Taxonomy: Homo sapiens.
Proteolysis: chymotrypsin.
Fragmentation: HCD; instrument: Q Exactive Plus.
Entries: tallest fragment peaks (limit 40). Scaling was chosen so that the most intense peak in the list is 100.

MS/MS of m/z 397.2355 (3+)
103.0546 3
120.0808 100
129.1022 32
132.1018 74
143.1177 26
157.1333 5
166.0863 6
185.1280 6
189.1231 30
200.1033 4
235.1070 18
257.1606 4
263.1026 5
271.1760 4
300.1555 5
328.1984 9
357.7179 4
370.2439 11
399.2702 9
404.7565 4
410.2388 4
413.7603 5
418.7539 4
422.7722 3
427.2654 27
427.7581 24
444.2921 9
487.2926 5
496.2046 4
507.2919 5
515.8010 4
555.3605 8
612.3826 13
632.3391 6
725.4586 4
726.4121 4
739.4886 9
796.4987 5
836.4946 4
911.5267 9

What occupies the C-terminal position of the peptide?
It is leucine or isoleucine (L/I).

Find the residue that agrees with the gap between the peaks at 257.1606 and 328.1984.
Subtraction gives 71.0378, which matches the residue mass of alanine (A) (71.0371).

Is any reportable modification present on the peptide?
Nope.

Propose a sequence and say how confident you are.
KGAAVKLADFGL - very strong

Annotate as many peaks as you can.
120.08 (b3-18^2), 132.10 (y1), 157.13 (internal LA-28), 185.13 (internal LA), 189.12 (y2), 200.10 (internal GAA), 235.11 (internal DF-28), 257.16 (b3), 263.10 (internal DF), 300.16 (internal LAD), 328.20 (b4), 370.24 (b8^2), 399.27 (a5), 410.24 (b5-17), 418.75 (b9-18^2), 427.27 (b5), 427.76 (b9^2), 555.36 (b6), 739.49 (b8), 836.49 (b9-18)

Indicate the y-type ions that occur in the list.
y1 and y2.

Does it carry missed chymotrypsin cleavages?
The missed-cleavage count is 2, with no cut after L7 and F10.

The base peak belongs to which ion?
The peak at m/z 120.0808 is the ion b3-18^2, which here means the first 3 residues (KGA), charge 2+ after loss of water.

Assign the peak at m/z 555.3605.
The ion observed at m/z 555.3605 is b6. It represents the first 6 residues (KGAAVK), charge 1+.